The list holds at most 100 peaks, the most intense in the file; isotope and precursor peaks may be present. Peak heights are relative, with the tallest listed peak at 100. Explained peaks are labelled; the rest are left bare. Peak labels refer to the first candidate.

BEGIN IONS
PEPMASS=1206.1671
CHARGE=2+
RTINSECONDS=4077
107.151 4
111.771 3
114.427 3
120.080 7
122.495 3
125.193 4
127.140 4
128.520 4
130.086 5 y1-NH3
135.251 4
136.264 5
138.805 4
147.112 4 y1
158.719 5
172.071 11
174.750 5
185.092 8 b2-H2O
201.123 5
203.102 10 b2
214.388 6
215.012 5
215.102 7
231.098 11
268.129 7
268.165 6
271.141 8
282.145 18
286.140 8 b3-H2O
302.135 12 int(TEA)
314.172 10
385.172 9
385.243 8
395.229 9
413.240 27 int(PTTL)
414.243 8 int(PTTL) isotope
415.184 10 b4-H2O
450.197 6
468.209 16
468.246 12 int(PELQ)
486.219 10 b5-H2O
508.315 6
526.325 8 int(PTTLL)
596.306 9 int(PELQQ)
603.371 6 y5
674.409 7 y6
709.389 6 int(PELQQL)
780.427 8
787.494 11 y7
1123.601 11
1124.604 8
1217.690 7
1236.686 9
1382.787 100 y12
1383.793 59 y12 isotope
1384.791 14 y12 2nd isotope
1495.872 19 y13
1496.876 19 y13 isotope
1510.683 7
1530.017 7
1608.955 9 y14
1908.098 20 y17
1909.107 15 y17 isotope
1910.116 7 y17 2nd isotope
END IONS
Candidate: TTTEAPTTLLPELQQLATELLK 0.90
Modifications: none
Theoretical neutral mass: 2410.3207 Da
Intensity explained: 62%
Measured neutral mass: 2410.320 Da

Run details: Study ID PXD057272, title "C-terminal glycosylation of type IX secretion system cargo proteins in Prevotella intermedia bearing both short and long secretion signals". Organism: Prevotella intermedia ATCC 25611 = DSM 20706. Recorded for this sample: strain: ATCC 25611; medium: brain-heart infusion and tryptic soy broth with hemin, vitamin K and cysteine; time: 24 h growth. The sample was digested using trypsin. Source instrument: Orbitrap Fusion Lumos.